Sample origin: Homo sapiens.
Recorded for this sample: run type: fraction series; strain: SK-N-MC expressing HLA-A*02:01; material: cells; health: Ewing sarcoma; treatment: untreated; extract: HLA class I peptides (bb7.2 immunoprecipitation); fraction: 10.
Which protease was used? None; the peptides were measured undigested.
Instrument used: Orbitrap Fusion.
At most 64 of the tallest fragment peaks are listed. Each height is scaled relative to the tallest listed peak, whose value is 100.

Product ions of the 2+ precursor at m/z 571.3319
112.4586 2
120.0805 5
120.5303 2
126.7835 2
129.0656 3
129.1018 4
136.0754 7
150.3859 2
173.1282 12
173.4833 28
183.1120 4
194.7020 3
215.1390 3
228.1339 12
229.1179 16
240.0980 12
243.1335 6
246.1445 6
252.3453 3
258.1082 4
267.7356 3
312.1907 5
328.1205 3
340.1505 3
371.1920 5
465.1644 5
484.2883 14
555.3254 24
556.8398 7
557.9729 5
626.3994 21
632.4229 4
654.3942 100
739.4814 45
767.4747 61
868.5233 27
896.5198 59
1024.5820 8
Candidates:
* RIVDAVIEQV - confident, 99%
PTMs: none
Chemical formula: C50H88N14O16
Precursor mass error: -0.9 ppm
Matched intensity: 79%
Backbone bonds with an ion: 6 of 9
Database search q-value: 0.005
Source protein: A-kinase anchor protein 13 (AKAP13, Q12802)
Protein positions: 1254-1263
Observed mass: 1140.649 Da
Order not shown by the fragments: R1-D4
Assigned peaks: {"internal IE-CO": 215.1390, "y2-H2O": 228.1339, "y2-NH3": 229.1179, "internal EQ-H2O": 240.0980, "internal IE": 243.1335, "y2": 246.1445, "internal EQ": 258.1082, "internal IEQ": 371.1920, "b4": 484.2883, "b5": 555.3254, "a6": 626.3994, "b6": 654.3942, "a7": 739.4814, "b7": 767.4747, "a8": 868.5233, "b8": 896.5198, "b9": 1024.5820}